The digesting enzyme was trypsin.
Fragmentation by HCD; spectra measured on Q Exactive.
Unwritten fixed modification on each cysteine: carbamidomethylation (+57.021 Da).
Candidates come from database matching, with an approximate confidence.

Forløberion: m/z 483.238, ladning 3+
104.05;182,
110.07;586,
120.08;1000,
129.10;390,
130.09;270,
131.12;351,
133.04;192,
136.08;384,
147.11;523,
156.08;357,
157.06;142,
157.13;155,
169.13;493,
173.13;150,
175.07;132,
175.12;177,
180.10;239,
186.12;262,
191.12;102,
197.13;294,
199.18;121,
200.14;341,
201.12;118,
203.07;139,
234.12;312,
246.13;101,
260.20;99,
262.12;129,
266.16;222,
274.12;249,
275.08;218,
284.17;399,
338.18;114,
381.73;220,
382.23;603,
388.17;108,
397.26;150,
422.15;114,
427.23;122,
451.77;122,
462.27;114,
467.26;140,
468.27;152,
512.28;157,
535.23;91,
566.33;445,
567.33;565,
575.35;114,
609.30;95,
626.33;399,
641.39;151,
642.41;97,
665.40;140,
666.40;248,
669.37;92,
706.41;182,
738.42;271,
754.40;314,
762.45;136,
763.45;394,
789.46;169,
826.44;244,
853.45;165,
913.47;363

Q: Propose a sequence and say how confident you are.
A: LCNFSSLNDLHK
Confidence in the match: very strong, 99%

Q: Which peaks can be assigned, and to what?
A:
147.11,y_1
284.17,y_2
397.26,y_3
512.28,y_4
626.33,y_5
826.44,y_7
913.47,y_8
274.12,b_2
388.17,b_3
535.23,b_4
129.10,y_1-H2O
130.09,y_1-NH3
266.16,y_2-H2O
609.30,y_5-NH3
246.13,a_2
422.15,int(CNF)
110.07,imm H
120.08,imm F
133.04,imm C(cam)

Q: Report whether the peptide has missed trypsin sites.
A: No missed cleavages.

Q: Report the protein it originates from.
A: Acyl-coenzyme A diphosphatase NUDT19 (NUDT19, Q5ZL13, Gallus gallus), residues 263 to 274.

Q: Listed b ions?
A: b2, b3 and b4.

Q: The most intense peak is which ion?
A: The ion at m/z 120.08 is imm F, corresponding to the immonium ion of phenylalanine.